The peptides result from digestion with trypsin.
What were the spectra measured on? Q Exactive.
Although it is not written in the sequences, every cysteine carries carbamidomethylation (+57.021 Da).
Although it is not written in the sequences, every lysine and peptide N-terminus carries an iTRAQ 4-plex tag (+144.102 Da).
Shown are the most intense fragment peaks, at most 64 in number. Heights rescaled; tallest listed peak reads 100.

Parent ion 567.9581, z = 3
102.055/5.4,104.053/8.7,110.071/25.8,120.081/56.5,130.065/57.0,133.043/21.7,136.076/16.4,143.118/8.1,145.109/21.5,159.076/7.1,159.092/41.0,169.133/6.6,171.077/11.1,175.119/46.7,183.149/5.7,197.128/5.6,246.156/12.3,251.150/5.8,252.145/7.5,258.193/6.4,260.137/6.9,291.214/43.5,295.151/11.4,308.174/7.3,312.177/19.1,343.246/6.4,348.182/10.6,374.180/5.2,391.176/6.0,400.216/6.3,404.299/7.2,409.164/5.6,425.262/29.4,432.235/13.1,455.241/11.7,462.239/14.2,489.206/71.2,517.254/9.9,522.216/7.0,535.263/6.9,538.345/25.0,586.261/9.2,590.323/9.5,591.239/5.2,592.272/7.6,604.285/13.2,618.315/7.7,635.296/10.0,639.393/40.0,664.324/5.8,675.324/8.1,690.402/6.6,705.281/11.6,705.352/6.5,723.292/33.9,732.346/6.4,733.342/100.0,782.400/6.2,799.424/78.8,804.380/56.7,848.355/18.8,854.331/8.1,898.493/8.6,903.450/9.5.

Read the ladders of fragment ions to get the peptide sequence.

The uncharged mass of the precursor at m/z 567.9581 (3+) is 1700.852 Da.

Here is the y series, read from the C-terminus and starting from water plus a proton (19.018):
y1 175.119: +156.101 = R
y2 312.177: +137.058 = H
y3 425.262: +113.085 = L/I
y4 538.345: +113.083 = L/I
y5 639.393: +101.048 = T
y6 799.424: +160.031 = C(+57.02)
y7 898.493: +99.069 = V
What is left from the last y ion to MH+: 803.37 = a gap of unknown composition

b series (read from the N-terminus; start 1.007, a proton):
b1 246.156: +245.149 = T with the terminal +144.10
b2 432.235: +186.079 = W
b3 618.315: +186.080 = W
b4 733.342: +115.027 = D
b5 804.380: +71.038 = A
b6 903.450: +99.070 = V

Answer: the peptide is TWWDAVCTLIHR, with calculated mass 1700.858 Da. Note that the steps do not separate L from I.

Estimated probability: 99%
What each peak is: 175.119 = y1 +R, 312.177 = y2 +H, 425.262 = y3 +I, 538.345 = y4 +L, 639.393 = y5 +T, 799.424 = y6 +C, 400.216 = y6(2+), 898.493 = y7 +V, 246.156 = b1 +T, 432.235 = b2 +W, 618.315 = b3 +W, 733.342 = b4 +D, 804.380 = b5 +A, 903.450 = b6 +V, 295.151 = y2-NH3, 782.400 = y6-NH3, 590.323 = a3, 705.352 = a4, 251.150 = int. IH, 110.071 = imm H, 133.043 = imm C(cam), 159.092 = imm W, 145.109 = whole tag